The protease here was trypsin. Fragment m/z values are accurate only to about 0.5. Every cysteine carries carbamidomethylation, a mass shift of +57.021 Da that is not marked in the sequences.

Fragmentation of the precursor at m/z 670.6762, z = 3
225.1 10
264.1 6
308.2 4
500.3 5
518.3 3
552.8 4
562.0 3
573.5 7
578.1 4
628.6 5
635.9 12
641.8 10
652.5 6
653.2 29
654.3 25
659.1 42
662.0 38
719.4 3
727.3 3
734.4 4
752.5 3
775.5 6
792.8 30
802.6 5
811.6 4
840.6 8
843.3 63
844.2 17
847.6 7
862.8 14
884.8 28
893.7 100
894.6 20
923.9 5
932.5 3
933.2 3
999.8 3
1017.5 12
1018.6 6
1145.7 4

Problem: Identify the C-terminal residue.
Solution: Lysine, symbol K.

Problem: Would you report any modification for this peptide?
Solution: No reportable modification.

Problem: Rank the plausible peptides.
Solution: SHTTPNNLKEIEQEIEK
Probability: 0.99

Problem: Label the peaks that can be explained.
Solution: 518.3 -> y4 | 775.5 -> y6 +EQ | 1017.5 -> y8 +EI | 1145.7 -> y9 +K | 573.5 -> y9^2 | 792.8 -> y13^2 | 843.3 -> y14^2 +T | 893.7 -> y15^2 +T | 641.8 -> y16^3 +H | 225.1 -> b2 +SH | 752.5 -> b7 | 562.0 -> b10^2 +LKE | 811.6 -> b14^2 | 932.5 -> b16^2 +IE | 884.8 -> y15-18^2 | 635.9 -> y16-18^3 | 308.2 -> b3-18 | 734.4 -> b7-18 | 552.8 -> b10-18^2 | 1018.6 -> y8 iso1

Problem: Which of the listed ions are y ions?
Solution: y4, y6, y8, y9, y13, y14, y15 and y16.

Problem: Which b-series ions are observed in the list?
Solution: b2, b7, b10, b14 and b16.